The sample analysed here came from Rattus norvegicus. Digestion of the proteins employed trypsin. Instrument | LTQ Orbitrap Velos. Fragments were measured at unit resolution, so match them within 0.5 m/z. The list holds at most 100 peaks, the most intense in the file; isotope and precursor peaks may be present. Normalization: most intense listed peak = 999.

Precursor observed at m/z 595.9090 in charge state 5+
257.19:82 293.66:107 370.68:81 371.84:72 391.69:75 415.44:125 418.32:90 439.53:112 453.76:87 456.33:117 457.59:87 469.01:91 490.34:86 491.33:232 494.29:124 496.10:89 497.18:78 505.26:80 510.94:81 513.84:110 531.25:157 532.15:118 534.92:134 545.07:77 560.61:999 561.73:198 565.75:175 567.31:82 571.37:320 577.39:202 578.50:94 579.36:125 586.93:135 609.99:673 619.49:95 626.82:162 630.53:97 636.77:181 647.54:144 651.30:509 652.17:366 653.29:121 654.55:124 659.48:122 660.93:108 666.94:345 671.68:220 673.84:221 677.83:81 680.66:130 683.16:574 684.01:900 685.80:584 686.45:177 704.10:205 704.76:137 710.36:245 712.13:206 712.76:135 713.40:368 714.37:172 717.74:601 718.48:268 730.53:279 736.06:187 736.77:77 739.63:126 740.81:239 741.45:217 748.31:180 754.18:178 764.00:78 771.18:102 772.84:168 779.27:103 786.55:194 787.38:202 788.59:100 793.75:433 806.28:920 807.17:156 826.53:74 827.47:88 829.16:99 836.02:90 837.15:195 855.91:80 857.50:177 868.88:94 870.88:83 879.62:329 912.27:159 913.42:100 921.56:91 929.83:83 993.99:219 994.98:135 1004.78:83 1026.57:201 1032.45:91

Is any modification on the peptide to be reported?
No.

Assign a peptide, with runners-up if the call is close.
HFSPEDLTVKVLEDFVEIHGKHNER, probability 0.99

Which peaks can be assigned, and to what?
m/z 257.19: a2
m/z 418.32: y3
m/z 560.61: y9++
m/z 609.99: y10++
m/z 684.01: b12++ or y17+++
m/z 713.40: b6
m/z 714.37: b6 isotope
m/z 717.74: y18+++
m/z 793.75: y20+++
m/z 806.28: b14++
m/z 826.53: b7
m/z 879.62: b15++
m/z 1026.57: b9

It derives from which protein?
Alpha-crystallin A chain (Cryaa, P24623), residues 102 to 126.

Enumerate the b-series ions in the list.
b6, b7, b9, b14 and b15.

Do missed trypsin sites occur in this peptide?
missed=2; after K10 and K21.

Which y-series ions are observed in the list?
y3, y9, y10, y18 and y20.